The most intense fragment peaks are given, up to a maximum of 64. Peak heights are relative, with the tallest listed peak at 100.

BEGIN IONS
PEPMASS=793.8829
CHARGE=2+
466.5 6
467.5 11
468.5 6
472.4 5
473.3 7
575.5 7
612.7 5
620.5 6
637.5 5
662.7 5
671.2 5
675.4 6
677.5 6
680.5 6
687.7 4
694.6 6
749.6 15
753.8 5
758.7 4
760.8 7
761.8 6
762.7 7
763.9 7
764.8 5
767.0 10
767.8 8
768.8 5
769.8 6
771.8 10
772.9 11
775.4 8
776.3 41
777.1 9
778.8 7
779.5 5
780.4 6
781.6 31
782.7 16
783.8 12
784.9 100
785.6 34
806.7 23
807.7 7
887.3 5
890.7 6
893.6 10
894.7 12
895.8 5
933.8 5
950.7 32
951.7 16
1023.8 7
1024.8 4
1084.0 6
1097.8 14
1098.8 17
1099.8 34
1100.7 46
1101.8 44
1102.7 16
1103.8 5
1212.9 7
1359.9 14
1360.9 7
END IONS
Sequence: QVFDFGSGPYNTVR 99%
Monoisotopic mass: 1585.7525 Da; Backbone bonds with an ion: 7 of 13; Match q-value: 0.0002; Observed mass: 1585.751 Da; Residues whose order the peaks leave open: Q1-V2, F3-D4, P9-Y10, N11-R14
Annotated peaks: 749.6: y6; 806.7: y7; 893.6: y8; 950.7: y9; 1097.8: y10; 1359.9: y12; 680.5: y12++; 637.5: b5; 694.6: b6; 781.6: b7; 1098.8: b10; 473.3: b4-NH3; 620.5: b5-NH3; 677.5: b6-NH3; 784.9: p-H2O++; 782.7: b7 M+1; 807.7: y7 M+1; 951.7: y9 M+1; 1360.9: y12 M+1

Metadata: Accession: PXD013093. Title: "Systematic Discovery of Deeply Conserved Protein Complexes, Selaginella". The origin of the sample is Selaginella moellendorffii. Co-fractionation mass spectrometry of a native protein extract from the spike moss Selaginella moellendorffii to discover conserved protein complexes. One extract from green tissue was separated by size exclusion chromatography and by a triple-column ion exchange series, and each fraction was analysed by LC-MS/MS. The sample: run type: fraction series; material: green tissue; extract: native protein extract, size exclusion chromatography; fraction: SEC fraction 23. The proteins had been digested by trypsin. Instrument = Orbitrap Fusion Lumos. MS2 resolution: low (0.5 m/z tolerance).